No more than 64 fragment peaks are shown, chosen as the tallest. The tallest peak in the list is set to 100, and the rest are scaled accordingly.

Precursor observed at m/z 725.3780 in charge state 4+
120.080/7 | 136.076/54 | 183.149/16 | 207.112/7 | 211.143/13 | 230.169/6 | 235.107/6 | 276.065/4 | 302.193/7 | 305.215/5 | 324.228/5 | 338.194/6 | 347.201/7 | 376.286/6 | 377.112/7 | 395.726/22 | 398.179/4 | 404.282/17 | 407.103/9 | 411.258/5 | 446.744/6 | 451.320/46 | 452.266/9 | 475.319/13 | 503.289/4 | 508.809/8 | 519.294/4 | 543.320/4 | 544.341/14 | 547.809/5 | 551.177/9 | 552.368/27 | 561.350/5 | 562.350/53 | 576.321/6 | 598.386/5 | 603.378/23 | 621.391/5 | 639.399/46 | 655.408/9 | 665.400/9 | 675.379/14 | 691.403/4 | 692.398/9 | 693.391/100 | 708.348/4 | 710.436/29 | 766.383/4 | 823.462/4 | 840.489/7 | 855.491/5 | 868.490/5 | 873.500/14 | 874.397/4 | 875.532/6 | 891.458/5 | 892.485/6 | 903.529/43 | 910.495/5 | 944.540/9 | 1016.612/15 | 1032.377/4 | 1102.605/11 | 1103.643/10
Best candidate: (+304.21)-VASMPLISSTC(+57.02)DMVSAAYASTK(+304.21)
Reliability: 99%
Modifications: a TMTpro tag on the N-terminus, carbamidomethylation on C11 and a TMTpro tag on K22
Mass error: -0.2 ppm
Intensity explained: 74%
Bond coverage: 14 of 21
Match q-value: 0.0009
Protein match: Perilipin-3 (PLIN3, O60664)
Protein's organism: Homo sapiens
Precursor neutral mass: 2897.483 Da
Residues whose order the peaks leave open: P5-L6, S9-V14, S15-A16
Peak assignments: Imm-Y (136.076); PL-CO internal (183.149); AY-CO internal (207.112); PL internal (211.143); AY internal (235.107); C(+57.02)D internal (276.065); whole tag (305.215); PLI internal (324.228); a1 (376.286); TC(+57.02)D internal (377.112); b1 (404.282); C(+57.02)DM internal (407.103); PLIS internal (411.258); y1 (451.320); b2 (475.319); b3-H2O (544.341); y2 (552.368); b3 (562.350); y3-H2O (621.391); y3 (639.399); a4 (665.400); b4-H2O (675.379); b4 (693.391); y4 (710.436); y5-H2O (855.491); y5 (873.500); a6 (875.532); b6 (903.529); y6 (944.540); b7 (1016.612); y8 (1102.605); b8 (1103.643)

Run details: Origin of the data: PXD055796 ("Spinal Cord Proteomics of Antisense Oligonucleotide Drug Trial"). This one is from Homo sapiens. Recorded for this sample: run type: fraction series; material: spinal cord tissue; extract: high-pH reversed-phase peptide fraction; fraction: 25. The peptides result from digestion with trypsin. Instrument: Orbitrap Astral, HCD.